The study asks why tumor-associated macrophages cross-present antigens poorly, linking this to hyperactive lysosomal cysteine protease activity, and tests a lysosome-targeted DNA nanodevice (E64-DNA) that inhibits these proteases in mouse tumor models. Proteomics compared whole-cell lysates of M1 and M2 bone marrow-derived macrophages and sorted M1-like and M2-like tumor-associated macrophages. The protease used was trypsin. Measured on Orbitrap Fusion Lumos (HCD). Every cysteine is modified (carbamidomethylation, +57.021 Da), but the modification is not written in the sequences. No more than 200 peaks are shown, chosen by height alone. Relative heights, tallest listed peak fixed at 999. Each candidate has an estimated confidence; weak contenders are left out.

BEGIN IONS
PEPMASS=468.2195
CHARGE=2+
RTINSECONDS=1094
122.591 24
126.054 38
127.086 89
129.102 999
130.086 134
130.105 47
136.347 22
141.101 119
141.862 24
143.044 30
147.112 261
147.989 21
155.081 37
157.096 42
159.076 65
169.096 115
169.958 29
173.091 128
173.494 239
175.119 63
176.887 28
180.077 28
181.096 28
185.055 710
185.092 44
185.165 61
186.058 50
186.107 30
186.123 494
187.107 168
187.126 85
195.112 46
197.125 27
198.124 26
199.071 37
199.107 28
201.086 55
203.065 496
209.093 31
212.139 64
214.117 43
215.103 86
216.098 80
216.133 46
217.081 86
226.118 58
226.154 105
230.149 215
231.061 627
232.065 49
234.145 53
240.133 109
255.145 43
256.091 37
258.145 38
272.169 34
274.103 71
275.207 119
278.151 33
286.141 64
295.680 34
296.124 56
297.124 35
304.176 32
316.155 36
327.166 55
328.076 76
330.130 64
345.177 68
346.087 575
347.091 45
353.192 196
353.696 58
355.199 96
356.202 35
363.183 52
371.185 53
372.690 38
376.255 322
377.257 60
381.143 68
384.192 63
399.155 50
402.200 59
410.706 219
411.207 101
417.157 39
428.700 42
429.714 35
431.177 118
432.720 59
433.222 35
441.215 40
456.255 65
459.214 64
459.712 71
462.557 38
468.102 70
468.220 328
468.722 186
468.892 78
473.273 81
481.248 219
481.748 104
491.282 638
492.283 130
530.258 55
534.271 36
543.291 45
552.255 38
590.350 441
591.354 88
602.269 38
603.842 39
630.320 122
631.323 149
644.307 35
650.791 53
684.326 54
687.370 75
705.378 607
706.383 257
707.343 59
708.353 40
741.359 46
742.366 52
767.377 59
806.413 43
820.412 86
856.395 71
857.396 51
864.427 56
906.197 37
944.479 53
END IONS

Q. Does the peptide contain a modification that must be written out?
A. None to report.

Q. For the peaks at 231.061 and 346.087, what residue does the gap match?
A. The interval measures 115.026 and matches aspartate (D), residue mass 115.027.

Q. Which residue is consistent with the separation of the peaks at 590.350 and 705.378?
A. That is a gap of 115.028, so it matches aspartate (D) (residue mass 115.027).

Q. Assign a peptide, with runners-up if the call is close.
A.
  DDDVDTKK	99%

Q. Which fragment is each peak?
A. y1 +K (147.112) | y2 +K (275.207) | y3 +T (376.255) | y4 +D (491.282) | y5 +V (590.350) | y5^2 (295.680) | y6 +D (705.378) | y6^2 (353.192) | y7^2 +D (410.706) | b2 +DD (231.061) | b3 +D (346.087) | y1-H2O (129.102) | y1-NH3 (130.086) | y4-H2O (473.273) | y6-H2O (687.370) | b3-H2O (328.076) | a2 (203.065) | prec-H2O^2 (459.214) | prec^2 (468.220) | internal DV-CO (187.107) | internal DT-H2O (199.071) | internal TK-H2O (212.139) | internal DV (215.103) | internal DT (217.081) | internal TK (230.149) | internal DTK-H2O (327.166) | internal DDV (330.130) | internal DTK (345.177) | internal DVDT (431.177) | y1-H2O 13C (130.105) | b2 13C (232.065) | b3 13C (347.091) | y6^2 13C (353.696) | y3 13C (377.257) | y7^2 13C (411.207) | prec-H2O^2 13C (459.712) | prec^2 13C (468.722) | y4 13C (492.283) | y5 13C (591.354) | y6 13C (706.383)